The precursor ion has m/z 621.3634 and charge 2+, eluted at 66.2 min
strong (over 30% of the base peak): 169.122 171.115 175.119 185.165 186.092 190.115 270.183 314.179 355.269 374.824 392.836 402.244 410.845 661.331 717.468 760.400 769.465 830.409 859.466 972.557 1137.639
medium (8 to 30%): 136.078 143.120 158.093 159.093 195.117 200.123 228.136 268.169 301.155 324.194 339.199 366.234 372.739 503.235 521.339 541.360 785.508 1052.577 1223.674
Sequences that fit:
1) GLVLVVSGDNLR, probability 99%
Monoisotopic mass: 1240.7139 Da
Mass error: -1.4 ppm
Share of listed intensity explained: 36%
Cleavages seen: 7 of 11
Peaks accounted for: 143.120 -> a2+ | 158.093 -> y1-NH3+ | 171.115 -> b2+ | 175.119 -> y1+ | 270.183 -> b3+ | 402.244 -> y3+ | 661.331 -> y6+ | 760.400 -> y7+ | 859.466 -> y8+ | 972.557 -> y9+

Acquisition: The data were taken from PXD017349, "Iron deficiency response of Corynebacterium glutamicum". This one is from Corynebacterium glutamicum ATCC 13032. Digestion protease: trypsin. The mass spectrometer used for acquisition was TripleTOF 6600.